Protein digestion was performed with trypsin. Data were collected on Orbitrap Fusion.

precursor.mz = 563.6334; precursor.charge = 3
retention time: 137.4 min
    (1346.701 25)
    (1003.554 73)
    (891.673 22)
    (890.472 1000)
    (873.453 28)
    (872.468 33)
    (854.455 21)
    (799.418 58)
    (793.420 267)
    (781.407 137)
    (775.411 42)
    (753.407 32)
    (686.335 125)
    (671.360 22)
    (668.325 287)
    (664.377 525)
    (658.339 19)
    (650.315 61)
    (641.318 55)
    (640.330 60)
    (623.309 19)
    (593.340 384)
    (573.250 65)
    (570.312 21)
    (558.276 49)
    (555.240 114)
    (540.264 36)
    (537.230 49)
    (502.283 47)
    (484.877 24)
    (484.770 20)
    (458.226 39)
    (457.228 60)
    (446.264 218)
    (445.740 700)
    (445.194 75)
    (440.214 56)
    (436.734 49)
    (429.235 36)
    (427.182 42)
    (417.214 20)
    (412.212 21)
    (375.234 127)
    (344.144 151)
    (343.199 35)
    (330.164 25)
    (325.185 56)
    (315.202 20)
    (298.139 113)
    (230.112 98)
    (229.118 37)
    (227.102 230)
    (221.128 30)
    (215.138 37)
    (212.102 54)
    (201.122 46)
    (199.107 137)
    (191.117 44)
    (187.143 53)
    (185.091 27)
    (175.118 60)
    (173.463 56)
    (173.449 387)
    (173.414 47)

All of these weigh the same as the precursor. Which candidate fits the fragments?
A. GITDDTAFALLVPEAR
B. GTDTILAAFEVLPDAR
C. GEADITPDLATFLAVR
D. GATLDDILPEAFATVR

The answer is D.

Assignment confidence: near certain
Peak labels: y1 = 175.118; y3 = 375.234; y5 = 593.340; y6 = 664.377; y7 = 793.420; y8 = 890.472; y8²⁺ = 445.740; y9 = 1003.554; y9²⁺ = 502.283; y12 = 1346.701; b3 = 230.112; b4 = 343.199; b5 = 458.226; b6 = 573.250; b7 = 686.335; b8 = 799.418; y7-H2O = 775.411; y8-H2O = 872.468; y8-NH3 = 873.453; y8-H2O²⁺ = 436.734; b3-H2O = 212.102; b4-H2O = 325.185; b5-H2O = 440.214; b6-H2O = 555.240; b7-H2O = 668.325; b8-H2O = 781.407; a4 = 315.202; a7 = 658.339; internal TL-CO = 187.143; internal PE-CO = 199.107; internal TV = 201.122; internal TL = 215.138; internal PE = 227.102; internal LD = 229.118; internal PEA = 298.139; internal TLD = 330.164; internal LDD = 344.144; internal TLDD = 445.194; internal LDDI = 457.228